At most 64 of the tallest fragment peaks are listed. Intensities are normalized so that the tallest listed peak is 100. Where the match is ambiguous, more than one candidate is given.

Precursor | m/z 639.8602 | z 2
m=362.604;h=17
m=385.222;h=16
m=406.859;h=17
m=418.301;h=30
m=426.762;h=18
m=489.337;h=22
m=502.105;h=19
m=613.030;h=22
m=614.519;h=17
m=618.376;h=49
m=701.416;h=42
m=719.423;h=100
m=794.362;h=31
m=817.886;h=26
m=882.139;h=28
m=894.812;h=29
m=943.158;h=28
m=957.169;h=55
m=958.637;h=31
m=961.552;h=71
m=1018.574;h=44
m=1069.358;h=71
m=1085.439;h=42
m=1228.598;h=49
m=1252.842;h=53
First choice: [TMTpro]-LAETLEGEL (confident)
Mods: a TMTpro tag on the N-terminus
Elemental formula: C50[13C]7H96N10[15N]2O20
Mass error: +1.5 ppm
Matched intensity: 39%
Bond coverage: 6 of 8
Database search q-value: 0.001
Precursor neutral mass: 1277.706 Da
Ions assigned:
ion	m/z
b1	418.301
b2	489.337
b3	618.376
b4-H2O	701.416
b4	719.423
b6	961.552
b7	1018.574

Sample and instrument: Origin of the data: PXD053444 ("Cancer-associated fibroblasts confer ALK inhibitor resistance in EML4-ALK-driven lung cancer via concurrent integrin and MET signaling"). This one is from Homo sapiens. The sample: run type: fraction series; extract: whole proteome (no phospho-enrichment); tmt channels: vehicle (DMSO) or ALK inhibitor (AL1), monoculture or coculture with fibroblasts, 4 replicates each; fraction: 05. Protease for the digest: trypsin. Instrument: Q Exactive.